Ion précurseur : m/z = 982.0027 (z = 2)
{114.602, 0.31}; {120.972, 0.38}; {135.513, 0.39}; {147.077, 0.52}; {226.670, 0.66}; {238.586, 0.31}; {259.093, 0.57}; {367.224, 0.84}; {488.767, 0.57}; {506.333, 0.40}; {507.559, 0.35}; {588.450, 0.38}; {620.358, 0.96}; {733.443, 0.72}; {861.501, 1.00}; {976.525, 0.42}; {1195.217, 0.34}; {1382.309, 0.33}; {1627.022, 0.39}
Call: [+304.2071]-TVDLQDAEEAVELVQ
Conf.: 0.85
Mods: a TMTpro tag on the N-terminus
Molecular formula: C78[13C]7H140N18[15N]2O32
Mass error: -10.7 ppm
Share of listed intensity explained: 37%
Bonds covered: 5 of 14
Protein match: DNA replication licensing factor MCM3 (MCM3, P25205)
Taxon: Homo sapiens
Cleavage: one end was not made by the enzyme
Order taken from the database: T1-D3, A7-V14
Marked peaks: 861.501: b5; 620.358: b3; 733.443: b4; 147.077: y1; 976.525: b6

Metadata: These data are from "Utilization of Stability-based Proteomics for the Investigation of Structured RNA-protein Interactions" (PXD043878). Sampled organism(s): Homo sapiens. Sample details: strain: LNCaP; material: nuclear lysate. Enzyme: trypsin. Tandem mass spectra were obtained on Orbitrap Exploris 480 by means of HCD fragmentation.